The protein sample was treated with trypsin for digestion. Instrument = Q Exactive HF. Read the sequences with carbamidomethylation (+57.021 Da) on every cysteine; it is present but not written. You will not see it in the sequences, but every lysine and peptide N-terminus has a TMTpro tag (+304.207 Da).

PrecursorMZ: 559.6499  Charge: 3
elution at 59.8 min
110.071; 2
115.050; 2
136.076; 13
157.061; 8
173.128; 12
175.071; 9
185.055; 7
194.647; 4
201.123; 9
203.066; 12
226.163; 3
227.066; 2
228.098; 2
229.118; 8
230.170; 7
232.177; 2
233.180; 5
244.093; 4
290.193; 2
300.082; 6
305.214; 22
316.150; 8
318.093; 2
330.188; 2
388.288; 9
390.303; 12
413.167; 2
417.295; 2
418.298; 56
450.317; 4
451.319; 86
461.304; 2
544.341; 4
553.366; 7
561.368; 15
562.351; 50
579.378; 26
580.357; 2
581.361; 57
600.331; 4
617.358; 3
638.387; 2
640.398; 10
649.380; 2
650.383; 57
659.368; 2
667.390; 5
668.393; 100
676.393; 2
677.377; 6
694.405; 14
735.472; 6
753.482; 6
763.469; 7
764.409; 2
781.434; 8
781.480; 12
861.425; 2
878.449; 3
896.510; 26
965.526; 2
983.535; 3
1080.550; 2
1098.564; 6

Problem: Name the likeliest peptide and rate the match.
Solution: {"LYSLDSDQK": "99%"}

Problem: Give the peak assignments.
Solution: 136.076 [immonium Y] | 173.128 [internal SL-CO] | 175.071 [internal DS-CO] | 185.055 [internal DS-H2O] | 201.123 [internal SL] | 203.066 [internal DS] | 226.163 [y1++] | 229.118 [internal LD] | 244.093 [internal DQ] | 290.193 [y2++] | 300.082 [internal DSD-H2O] | 305.214 [whole tag] | 316.150 [internal SLD] | 318.093 [internal DSD] | 390.303 [a1+] | 418.298 [b1+] | 451.319 [y1+] | 553.366 [a2+] | 561.368 [y2-H2O+] | 562.351 [y2-NH3+] | 579.378 [y2+] | 581.361 [b2+] | 640.398 [a3+] | 650.383 [b3-H2O+] | 668.393 [b3+] | 676.393 [y3-H2O+] | 677.377 [y3-NH3+] | 694.405 [y3+] | 753.482 [a4+] | 763.469 [b4-H2O+] | 764.409 [y4-NH3+] | 781.434 [y4+] | 781.480 [b4+] | 878.449 [y5-H2O+] | 896.510 [b5+] | 965.526 [b6-H2O+] | 983.535 [b6+] | 1080.550 [b7-H2O+] | 1098.564 [b7+]

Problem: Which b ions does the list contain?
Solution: b1, b2, b3, b4, b5, b6 and b7.